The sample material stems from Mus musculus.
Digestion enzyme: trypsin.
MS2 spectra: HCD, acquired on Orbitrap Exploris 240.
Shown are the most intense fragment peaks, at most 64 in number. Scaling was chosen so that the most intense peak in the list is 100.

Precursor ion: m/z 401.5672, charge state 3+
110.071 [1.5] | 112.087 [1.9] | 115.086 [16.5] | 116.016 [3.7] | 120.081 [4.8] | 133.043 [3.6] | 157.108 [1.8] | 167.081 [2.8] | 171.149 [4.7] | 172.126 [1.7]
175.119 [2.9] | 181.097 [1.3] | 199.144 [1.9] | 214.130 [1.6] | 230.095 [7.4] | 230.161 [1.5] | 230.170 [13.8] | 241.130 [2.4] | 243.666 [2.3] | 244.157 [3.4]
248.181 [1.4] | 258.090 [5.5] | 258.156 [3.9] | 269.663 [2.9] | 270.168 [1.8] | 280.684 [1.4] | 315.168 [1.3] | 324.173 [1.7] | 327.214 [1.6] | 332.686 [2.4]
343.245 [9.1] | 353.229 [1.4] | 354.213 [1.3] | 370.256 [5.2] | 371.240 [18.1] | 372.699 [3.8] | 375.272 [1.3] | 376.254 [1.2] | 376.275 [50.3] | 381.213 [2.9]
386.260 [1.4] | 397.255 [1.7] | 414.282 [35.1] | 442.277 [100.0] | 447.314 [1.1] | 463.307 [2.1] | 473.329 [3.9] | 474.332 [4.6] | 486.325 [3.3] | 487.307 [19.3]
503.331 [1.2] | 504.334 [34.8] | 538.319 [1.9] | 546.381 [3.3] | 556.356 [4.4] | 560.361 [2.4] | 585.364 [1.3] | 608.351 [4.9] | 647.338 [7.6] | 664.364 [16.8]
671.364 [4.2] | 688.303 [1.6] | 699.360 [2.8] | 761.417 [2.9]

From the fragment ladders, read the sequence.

Precursor m/z 401.5672 at 3+ works out to 1201.680 Da neutral mass.

We read the y series from the C-terminus, starting from water plus a proton (19.018):
y1 376.275: +357.257 = K(+229.16)
y2 504.334: +128.059 = Q
y3 664.364: +160.030 = C(+57.02)
y4 761.417: +97.053 = P
MH+ minus the last y ion: 441.27 = a gap, not read here

With a proton (1.007) as the starting point, the b ladder from the N-terminus reads:
b2 258.156: +257.149 = a gap, perhaps R + T
b3 371.240: +113.084 = L/I
b4 442.277: +71.037 = A
b6 699.360: +257.083 = a gap, perhaps C(+57.02) + P, or E + Q
(MH+ - H2O) less the final b ion: 485.32 = a gap, perhaps K(+229.16) + Q

From these steps alone: <257.149>LAPC[+57.0215]QK[+229.1629]. I and L are not distinguished.

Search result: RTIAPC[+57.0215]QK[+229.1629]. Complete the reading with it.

257.149 Da is RT, whose residues add up to 257.149.
Peptide mass: 1201.680 Da (calculated).

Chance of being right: 99%
Labelled peaks:
mz,ion
442.277,b4
376.275,y1
414.282,a4
504.334,y2
487.307,y2-17
371.240,b3
664.364,y3
230.170,cleaved tag
343.245,a3
647.338,y3-17
230.095,int PC[+57.0215]-28
258.090,int PC[+57.0215]
671.364,a6
258.156,b2
372.699,y4-17^2+
133.043,imm(C(cam))
244.157,y2-17^2+
486.325,y2-18
761.417,y4
381.213,y4^2+
699.360,b6
332.686,y3^2+
241.130,b2-17
112.087,imm(R-17)
270.168,b5^2+
324.173,y3-17^2+
230.161,a2
353.229,b3-18
354.213,b3-17